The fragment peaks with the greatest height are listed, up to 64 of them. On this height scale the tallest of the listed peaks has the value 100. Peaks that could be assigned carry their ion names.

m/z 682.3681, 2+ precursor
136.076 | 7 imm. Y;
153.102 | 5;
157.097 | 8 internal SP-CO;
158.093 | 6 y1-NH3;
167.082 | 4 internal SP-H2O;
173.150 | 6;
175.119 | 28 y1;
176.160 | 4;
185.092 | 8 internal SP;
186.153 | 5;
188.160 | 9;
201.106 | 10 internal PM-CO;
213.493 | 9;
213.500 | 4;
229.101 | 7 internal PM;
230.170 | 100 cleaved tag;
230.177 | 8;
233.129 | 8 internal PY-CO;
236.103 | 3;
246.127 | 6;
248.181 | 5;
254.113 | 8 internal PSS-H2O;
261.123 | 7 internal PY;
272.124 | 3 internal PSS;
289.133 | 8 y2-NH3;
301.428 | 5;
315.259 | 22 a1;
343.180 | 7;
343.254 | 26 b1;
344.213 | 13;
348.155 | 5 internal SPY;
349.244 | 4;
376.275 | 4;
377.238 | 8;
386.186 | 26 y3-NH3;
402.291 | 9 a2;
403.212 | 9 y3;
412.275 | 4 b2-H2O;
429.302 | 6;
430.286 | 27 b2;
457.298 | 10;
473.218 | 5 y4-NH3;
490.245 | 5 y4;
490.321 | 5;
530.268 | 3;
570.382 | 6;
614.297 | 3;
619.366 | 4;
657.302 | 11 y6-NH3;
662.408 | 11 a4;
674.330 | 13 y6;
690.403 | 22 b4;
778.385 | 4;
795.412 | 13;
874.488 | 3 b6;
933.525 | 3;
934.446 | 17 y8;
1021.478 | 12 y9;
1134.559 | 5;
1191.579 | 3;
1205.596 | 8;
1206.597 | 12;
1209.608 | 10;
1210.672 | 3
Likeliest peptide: [+229.1629]-LSPYPSSPMR
How sure: almost certain, 99%
Mods: a TMT 6/10/11-plex tag on the N-terminus
Precursor error: +3.5 ppm
Share of listed intensity explained: 68%
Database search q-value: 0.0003
Protein match: WD repeat-containing protein 47 (Wdr47, Q8CGF6)
Neutral mass: 1362.722 Da

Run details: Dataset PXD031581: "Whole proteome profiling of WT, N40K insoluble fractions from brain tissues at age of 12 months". This sample is of Mus musculus origin. Recorded for this sample: run type: fraction series; material: hippocampus; time: 12 months of age; extract: RIPA-insoluble fraction (8 M urea, 2% SDS); tmt mix: wild type and N40K transgenic; fraction: 15. Proteolysis: trypsin. Fragmentation by HCD; spectra measured on Q Exactive HF.